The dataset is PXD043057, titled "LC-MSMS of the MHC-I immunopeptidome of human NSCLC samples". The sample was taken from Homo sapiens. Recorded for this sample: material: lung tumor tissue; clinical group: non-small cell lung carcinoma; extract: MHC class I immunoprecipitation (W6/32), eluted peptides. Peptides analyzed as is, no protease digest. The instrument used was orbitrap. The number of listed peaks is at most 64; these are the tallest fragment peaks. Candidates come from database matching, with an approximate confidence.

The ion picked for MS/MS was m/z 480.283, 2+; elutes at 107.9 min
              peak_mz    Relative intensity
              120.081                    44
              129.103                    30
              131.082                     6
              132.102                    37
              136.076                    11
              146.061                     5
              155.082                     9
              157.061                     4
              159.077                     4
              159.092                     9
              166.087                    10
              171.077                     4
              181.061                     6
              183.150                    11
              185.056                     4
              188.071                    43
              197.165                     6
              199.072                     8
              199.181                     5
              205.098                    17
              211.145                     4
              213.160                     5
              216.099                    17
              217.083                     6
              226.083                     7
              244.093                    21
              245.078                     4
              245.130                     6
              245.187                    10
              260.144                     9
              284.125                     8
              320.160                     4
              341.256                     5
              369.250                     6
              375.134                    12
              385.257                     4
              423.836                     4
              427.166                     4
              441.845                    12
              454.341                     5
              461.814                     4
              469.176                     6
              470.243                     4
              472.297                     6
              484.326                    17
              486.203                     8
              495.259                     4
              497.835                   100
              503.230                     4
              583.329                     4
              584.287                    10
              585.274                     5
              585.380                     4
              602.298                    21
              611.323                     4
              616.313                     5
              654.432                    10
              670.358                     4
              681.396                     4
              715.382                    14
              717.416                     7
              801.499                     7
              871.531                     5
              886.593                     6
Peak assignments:
132.102  y1 +I
245.187  y2 +L
244.093  b2 +NE
375.134  b3 +M
503.230  b4 +K
602.298  b5 +V
715.382  b6 +L
226.083  b2-H2O
486.203  b4-NH3
584.287  b5-H2O
585.274  b5-NH3
216.099  a2
341.256  internal KVL
454.341  internal KVLL
472.297  internal MKVL
Sequences that fit:
1) NEMKVLLI (confidence 99%)
Elemental formula: C43H78N10O12S
Matched intensity: 27%
Bonds covered: 6 of 7
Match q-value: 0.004
Protein: Ectopic P granules protein 5 homolog (EPG5, Q9HCE0)
Residues: 2391-2398
Protein's organism: Homo sapiens
Residues the ladder does not order: N1-E2